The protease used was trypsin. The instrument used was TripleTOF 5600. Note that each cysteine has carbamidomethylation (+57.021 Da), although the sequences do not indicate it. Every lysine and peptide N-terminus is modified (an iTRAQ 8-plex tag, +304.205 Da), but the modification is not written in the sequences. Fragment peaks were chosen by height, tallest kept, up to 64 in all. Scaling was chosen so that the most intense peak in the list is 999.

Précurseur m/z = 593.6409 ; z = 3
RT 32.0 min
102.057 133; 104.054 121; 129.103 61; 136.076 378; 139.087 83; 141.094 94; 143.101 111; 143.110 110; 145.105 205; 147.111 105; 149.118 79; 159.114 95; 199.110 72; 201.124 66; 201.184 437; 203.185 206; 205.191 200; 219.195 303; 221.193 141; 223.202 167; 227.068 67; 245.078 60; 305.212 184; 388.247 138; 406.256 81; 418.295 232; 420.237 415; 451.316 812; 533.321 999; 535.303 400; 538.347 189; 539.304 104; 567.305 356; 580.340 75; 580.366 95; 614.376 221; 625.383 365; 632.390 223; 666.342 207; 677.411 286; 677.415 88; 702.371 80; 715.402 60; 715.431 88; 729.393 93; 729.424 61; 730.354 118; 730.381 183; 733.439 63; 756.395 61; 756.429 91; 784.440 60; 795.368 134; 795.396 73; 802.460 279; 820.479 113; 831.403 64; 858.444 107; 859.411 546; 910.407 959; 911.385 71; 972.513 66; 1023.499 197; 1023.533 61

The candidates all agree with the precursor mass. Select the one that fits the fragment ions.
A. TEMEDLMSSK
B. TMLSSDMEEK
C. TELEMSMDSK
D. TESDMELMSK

Final answer: A, TEMEDLMSSK.

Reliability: 99%
Annotation: 102.057 = imm E, 104.054 = imm M, 305.212 = whole tag, 406.256 = b1, 451.316 = y1, 535.303 = b2, 538.347 = y2, 625.383 = y3, 666.342 = b3, 756.429 = y4, 795.396 = b4, 910.407 = b5, 1023.499 = b6